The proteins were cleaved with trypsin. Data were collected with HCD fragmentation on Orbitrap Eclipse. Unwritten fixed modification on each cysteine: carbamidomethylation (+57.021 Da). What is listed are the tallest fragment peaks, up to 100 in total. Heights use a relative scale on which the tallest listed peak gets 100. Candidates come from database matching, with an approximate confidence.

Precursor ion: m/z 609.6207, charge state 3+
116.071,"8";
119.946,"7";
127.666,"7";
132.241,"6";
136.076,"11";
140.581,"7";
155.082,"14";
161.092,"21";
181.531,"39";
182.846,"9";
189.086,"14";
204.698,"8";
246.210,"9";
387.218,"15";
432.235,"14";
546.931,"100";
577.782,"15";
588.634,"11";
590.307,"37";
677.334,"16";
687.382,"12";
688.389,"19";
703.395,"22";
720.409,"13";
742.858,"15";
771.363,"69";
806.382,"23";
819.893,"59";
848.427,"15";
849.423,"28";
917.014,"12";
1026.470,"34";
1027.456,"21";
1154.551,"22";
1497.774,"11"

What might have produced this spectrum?
TSPGMAQKGYSESAWAR
Chance of being right: 0.99

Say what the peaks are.
| m/z | ion |
|---|---|
| 432.235 | y3+ |
| 590.307 | y5+ |
| 806.382 | y7+ |
| 1026.470 | y9+ |
| 1154.551 | y10+ |
| 577.782 | y10++ |
| 677.334 | y12++ |
| 742.858 | y13++ |
| 771.363 | y14++ |
| 819.893 | y15++ |
| 546.931 | y15+++ |
| 189.086 | b2+ |
| 161.092 | a2+ |
| 155.082 | internal-PG |
| 136.076 | immonium Y |